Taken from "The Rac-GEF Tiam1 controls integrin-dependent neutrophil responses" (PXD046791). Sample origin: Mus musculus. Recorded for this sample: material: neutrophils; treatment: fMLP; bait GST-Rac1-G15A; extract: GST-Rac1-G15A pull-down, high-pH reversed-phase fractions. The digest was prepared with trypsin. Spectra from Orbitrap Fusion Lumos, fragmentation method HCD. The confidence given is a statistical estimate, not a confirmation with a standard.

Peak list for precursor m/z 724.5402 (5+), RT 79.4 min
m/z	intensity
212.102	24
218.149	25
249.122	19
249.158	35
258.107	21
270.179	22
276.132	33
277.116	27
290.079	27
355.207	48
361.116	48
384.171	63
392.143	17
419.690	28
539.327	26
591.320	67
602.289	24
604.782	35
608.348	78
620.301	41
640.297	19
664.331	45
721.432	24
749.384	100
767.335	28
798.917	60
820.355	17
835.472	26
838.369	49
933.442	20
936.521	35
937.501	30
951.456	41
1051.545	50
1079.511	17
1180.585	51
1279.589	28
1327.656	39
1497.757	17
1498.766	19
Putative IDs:
#1 FQSSAVM(+15.99)ALQEAC(+57.02)ESYLVGLFEDTNLC(+57.02)AIHAK: probable
Mods: oxidation on M7, carbamidomethylation on C13 and carbamidomethylation on C27; Elemental formula: C157H244N40O52S3; Monoisotopic mass: 3617.6840 Da; Precursor error: -5.4 ppm; Matched intensity: 34%; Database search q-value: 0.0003; Organism: Mus musculus; Order not shown by the fragments: F1-Q2, S3-V6, E11-A12, C13-C27, A28-I29, A31-K32
What each peak is: b8 = 838.369 | int. EAC(+57.02) = 361.116 | y3 = 355.207 | b6 = 620.301 | b9 = 951.456 | b2 = 276.132 | b12 = 1279.589 | b7 = 767.335 | y5 = 539.327 | y2 = 218.149 | b6-H2O = 602.289 | int. LVG = 270.179 | b9-H2O = 933.442 | int. FED = 392.143 | b10 = 1079.511 | b8-H2O = 820.355